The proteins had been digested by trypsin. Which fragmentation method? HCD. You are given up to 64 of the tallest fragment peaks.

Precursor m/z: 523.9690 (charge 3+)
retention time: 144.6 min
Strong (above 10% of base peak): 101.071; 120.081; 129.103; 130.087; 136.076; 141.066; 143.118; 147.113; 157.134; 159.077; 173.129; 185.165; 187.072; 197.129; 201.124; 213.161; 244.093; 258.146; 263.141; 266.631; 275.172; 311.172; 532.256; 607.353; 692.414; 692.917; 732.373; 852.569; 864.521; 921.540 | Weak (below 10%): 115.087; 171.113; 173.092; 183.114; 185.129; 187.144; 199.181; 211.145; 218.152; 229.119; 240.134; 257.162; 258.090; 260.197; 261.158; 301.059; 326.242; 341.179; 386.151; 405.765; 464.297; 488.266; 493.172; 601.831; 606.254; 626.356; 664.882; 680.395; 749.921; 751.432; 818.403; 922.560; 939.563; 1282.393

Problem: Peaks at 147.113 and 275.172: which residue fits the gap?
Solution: For a gap of 128.059, the match is glutamine (Q), with residue mass 128.059.

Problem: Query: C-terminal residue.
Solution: K, that is, lysine.

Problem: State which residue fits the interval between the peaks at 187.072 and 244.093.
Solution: The gap amounts to 57.021; the matching residue is glycine (G) at residue mass 57.021.

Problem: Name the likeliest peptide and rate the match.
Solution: ADGLLRVLTVPC[+57.0215]QK (0.99)

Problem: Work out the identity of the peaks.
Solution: 147.113 = y1, 275.172 = y2, 532.256 = y4, 266.631 = y4^2, 732.373 = y6, 607.353 = y10^2, 692.414 = y12^2, 749.921 = y13^2, 187.072 = b2, 244.093 = b3, 626.356 = b6, 939.563 = b9, 129.103 = y1-18, 130.087 = y1-17, 257.162 = y2-18, 258.146 = y2-17, 159.077 = a2, 386.151 = int. PC[+57.0215]Q, 101.071 = immonium Q, 692.917 = y12^2 13C